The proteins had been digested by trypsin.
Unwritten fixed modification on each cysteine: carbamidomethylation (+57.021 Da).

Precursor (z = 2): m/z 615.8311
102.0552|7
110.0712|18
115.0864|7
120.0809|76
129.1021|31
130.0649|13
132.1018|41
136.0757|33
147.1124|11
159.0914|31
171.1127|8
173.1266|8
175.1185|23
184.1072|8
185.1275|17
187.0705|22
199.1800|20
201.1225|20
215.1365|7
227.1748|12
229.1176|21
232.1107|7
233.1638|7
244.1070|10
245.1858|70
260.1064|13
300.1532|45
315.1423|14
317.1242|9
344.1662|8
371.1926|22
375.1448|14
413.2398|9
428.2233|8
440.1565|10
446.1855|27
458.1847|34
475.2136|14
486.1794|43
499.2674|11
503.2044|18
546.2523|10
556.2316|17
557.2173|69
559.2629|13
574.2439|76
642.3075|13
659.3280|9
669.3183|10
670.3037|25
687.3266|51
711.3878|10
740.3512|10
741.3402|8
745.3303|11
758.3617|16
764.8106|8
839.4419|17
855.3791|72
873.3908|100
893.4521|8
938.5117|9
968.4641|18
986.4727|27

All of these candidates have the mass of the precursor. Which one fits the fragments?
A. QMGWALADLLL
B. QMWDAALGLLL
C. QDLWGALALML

Answer: A

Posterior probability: 99%
Peak identities: 132.10 (y1), 245.19 (y2), 260.11 (b2), 317.12 (b3), 503.20 (b4), 574.24 (b5), 687.33 (b6), 758.36 (b7), 873.39 (b8), 986.47 (b9), 227.17 (y2-18), 486.18 (b4-17), 556.23 (b5-18), 557.22 (b5-17), 669.32 (b6-18), 670.30 (b6-17), 740.35 (b7-18), 741.34 (b7-17), 855.38 (b8-18), 968.46 (b9-18), 232.11 (a2), 475.21 (a4), 546.25 (a5), 659.33 (a6), 185.13 (internal AL), 187.07 (internal AD), 201.12 (internal DL-28), 229.12 (internal DL), 244.11 (internal GW), 300.15 (internal LAD), 315.14 (internal GWA), 371.19 (internal ALAD), 375.14 (internal MGW), 413.24 (internal LADL), 446.19 (internal MGWA), 159.09 (immonium W)